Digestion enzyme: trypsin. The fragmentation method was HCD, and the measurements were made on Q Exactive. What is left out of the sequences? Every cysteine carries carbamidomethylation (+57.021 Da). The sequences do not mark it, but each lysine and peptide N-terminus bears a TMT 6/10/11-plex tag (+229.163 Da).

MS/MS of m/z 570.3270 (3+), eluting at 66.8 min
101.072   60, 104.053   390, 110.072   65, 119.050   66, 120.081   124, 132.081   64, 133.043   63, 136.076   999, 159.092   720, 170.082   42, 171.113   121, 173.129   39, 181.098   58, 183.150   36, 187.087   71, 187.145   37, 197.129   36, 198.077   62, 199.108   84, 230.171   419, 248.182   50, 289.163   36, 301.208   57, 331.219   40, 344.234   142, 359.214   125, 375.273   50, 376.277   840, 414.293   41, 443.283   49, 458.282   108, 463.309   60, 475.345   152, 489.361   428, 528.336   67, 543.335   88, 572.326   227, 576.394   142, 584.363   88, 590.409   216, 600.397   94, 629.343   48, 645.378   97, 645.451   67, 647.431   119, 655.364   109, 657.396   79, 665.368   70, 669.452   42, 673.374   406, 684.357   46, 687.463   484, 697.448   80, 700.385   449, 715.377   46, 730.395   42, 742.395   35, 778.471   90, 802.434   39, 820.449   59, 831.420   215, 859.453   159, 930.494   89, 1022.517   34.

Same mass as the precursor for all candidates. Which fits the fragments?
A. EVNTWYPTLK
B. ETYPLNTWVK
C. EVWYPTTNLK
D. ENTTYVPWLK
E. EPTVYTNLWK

Result: A, EVNTWYPTLK. Count of matched b and y ions: 11 for A, 4 for B, 4 for C, 3 for D and 2 for E.

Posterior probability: 0.99
Peak assignments: 376.277 (y1); 489.361 (y2); 590.409 (y3); 687.463 (y4); 344.234 (y4^2); 359.214 (b1); 458.282 (b2); 572.326 (b3); 673.374 (b4); 859.453 (b5); 1022.517 (b6); 669.452 (y4-H2O); 655.364 (b4-H2O); 331.219 (a1); 645.378 (a4); 171.113 (PT-CO internal); 181.098 (PT-H2O internal); 199.108 (PT internal); 136.076 (imm. Y); 159.092 (imm. W); 230.171 (intact tag)